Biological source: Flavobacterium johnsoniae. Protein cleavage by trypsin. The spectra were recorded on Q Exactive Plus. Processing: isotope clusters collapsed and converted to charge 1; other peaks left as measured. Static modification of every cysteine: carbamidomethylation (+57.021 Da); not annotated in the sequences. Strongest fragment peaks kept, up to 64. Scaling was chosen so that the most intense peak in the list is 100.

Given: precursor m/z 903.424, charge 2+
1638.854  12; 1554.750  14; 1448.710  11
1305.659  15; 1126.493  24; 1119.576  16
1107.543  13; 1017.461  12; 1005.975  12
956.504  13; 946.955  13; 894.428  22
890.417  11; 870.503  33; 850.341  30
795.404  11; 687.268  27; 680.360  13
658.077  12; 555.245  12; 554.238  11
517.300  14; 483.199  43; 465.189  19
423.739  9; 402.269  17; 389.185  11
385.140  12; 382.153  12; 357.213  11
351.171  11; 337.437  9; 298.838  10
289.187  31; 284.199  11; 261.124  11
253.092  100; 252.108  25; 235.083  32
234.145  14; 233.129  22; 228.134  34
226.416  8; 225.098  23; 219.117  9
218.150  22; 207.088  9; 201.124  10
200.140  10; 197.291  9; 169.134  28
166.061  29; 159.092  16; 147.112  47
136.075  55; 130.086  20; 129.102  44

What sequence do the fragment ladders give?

The neutral mass is 1804.833 Da for the 2+ precursor at m/z 903.424.

The y series goes from the C-terminus, and its starting value is water plus a proton (19.018):
y1 147.112: +128.094 = K
y2 218.150: +71.038 = A
y3 289.187: +71.037 = A
y4 402.269: +113.082 = L/I
y5 517.300: +115.031 = D
y6 680.360: +163.060 = Y
y8 956.504: +276.144 = tentatively L/I + Y, order unknown
y9 1119.576: +163.072 = Y
y? 1305.659: +186.083 = tentatively W, or A + D, or E + G, or S + V, order unknown
Intact peptide (MH+) less the final y ion: 500.18 = a stretch that the mass alone does not identify

With a proton (1.007) as the starting point, the b ladder from the N-terminus reads:
b1 166.061: +165.054 = H with the terminal +27.99
b2 253.092: +87.031 = S
b? 687.268: +434.176 = a stretch that the mass alone does not identify
b? 850.341: +163.073 = Y
b? 1126.493: +276.152 = tentatively L/I + Y, order unknown

The complement of y 1305.659 lies 248.10 from b 253.092: tentatively F + T, or M(+15.99) + T, order unknown

Partial sequence: (+27.99)-HS[248.10 Da][186.083 Da]Y[276.152 Da]YDLAAK. I and L are not distinguished.

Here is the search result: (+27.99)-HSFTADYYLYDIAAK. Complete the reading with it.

Gap 248.10 -> FT (248.116)
Gap 186.083 -> AD (186.064)
Gap 276.152 -> YL (276.147)
Total: 1804.831 Da calculated, 1804.833 Da from the precursor.

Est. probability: 0.90
Fragment matches: 253.092 = b_2, 136.075 = imm Y, 147.112 = y_1, 129.102 = y_1-H2O, 483.199 = b_4-H2O, 235.083 = b_2-H2O, 289.187 = y_3, 850.341 = b_7, 166.061 = b_1, 687.268 = b_6, 1126.493 = b_9, 225.098 = a_2, 218.150 = y_2, 894.428 = prec-H2O^2+, 130.086 = y_1-NH3, 402.269 = y_4, 1119.576 = y_9, 1305.659 = y_11, 517.300 = y_5, 680.360 = y_6, 956.504 = y_8, 555.245 = internal-DYYL, 382.153 = b_3-H2O, 554.238 = b_5-H2O, 200.140 = y_2-H2O, 201.124 = y_2-NH3